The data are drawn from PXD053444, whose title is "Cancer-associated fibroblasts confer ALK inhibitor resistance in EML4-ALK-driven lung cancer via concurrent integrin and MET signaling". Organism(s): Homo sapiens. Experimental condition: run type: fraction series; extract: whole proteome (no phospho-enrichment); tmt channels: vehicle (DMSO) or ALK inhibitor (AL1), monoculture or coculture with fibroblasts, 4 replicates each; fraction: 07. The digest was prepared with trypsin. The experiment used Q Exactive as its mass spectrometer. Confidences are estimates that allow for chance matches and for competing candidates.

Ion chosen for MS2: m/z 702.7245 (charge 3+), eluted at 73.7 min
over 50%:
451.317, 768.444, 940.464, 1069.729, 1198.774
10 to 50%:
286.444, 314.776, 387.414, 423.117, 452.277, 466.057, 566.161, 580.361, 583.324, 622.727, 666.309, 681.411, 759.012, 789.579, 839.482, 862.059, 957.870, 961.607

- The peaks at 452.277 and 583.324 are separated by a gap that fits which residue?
  Delta = 131.047; match: methionine (M) (residue mass 131.040).

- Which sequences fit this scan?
  [TMTpro]-FMWGNLTLASTEK[TMTpro]
Certainty: 99%

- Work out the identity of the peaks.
  451.317: y1+
452.277: b1+
580.361: y2+
583.324: b2+
681.411: y3+
768.444: y4+
839.482: y5+
940.464: b5+